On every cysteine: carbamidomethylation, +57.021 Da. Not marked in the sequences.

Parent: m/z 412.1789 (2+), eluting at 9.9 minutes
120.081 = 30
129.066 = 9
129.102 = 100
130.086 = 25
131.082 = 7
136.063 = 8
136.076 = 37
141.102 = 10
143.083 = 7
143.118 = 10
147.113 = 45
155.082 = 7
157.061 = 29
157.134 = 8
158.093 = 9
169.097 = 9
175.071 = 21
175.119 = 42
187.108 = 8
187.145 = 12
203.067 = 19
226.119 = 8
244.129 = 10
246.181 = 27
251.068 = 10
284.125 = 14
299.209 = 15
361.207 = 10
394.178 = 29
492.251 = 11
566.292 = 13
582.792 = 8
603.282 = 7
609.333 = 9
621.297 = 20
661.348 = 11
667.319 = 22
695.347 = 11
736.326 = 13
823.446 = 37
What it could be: {"SDEMN[Deamidated]VK": "confident, 99%"}
PTMs: deamidation on N5
Molecular formula: C32H54N8O15S
Monoisotopic mass: 822.3429 Da
Mass error: +0.4 ppm
Matched intensity: 40%
Bonds covered: 6 of 6
Protein: Myosin light polypeptide 6 (MYL6, P60660)
Position in protein: 57-63
Neutral mass: 822.343 Da
Order not shown by the fragments: none
Fragment annotation: [(129.102, "y1-H2O"), (130.086, "y1-NH3"), (147.113, "y1"), (175.071, "a2"), (203.067, "b2"), (246.181, "y2"), (361.207, "y3"), (492.251, "y4"), (603.282, "y5-H2O"), (621.297, "y5"), (736.326, "y6")]

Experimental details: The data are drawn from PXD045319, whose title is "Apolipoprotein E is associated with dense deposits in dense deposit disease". Origin (species): Homo sapiens. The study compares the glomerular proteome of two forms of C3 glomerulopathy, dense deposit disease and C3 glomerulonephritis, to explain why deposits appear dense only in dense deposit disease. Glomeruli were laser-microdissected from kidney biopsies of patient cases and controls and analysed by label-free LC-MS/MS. The sample: material: laser-microdissected glomeruli (FFPE kidney biopsy). The proteins had been digested by trypsin.